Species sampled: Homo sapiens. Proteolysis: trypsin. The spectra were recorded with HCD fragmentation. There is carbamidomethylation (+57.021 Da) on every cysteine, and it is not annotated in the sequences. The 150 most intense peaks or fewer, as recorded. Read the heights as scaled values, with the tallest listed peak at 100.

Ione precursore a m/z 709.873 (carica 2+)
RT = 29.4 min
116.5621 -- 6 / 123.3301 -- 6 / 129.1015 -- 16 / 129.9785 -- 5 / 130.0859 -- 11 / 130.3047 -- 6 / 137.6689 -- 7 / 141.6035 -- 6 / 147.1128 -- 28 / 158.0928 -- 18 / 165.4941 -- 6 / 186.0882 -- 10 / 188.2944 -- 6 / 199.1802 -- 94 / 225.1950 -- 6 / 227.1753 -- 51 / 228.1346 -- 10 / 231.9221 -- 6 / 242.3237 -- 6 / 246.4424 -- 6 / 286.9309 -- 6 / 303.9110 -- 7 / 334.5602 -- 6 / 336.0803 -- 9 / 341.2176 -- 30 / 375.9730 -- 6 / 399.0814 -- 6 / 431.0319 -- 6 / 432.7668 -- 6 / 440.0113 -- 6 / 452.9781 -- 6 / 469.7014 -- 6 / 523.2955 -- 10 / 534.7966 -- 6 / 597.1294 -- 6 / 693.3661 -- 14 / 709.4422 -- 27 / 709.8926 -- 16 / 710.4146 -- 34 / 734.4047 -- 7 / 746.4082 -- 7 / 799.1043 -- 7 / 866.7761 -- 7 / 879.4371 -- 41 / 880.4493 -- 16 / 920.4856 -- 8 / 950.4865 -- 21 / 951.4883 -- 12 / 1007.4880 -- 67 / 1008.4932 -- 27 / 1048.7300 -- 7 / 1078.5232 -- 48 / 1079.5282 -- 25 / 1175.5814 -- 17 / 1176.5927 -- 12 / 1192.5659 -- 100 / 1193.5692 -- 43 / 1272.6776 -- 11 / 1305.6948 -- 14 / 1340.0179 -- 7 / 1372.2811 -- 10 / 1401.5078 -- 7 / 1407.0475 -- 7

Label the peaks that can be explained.
y11 1192.5659
a2 199.1802
y9 1007.4880
b2 227.1753
y10 1078.5232
y11+i 1193.5692
y7 879.4371
b3 341.2176
y1 147.1128
y9+i 1008.4932
y10+i 1079.5282
y8 950.4865
int(NA-CO) 158.0928
y1-H2O 129.1015
y6 693.3661
y8+i 951.4883
y1-NH3 130.0859
int(NA) 186.0882
int(LN) 228.1346
b6-NH3 523.2955

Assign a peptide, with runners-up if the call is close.
ILNAGAWSRSSEK
Est. probability: 0.99

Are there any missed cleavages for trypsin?
1 (after R9).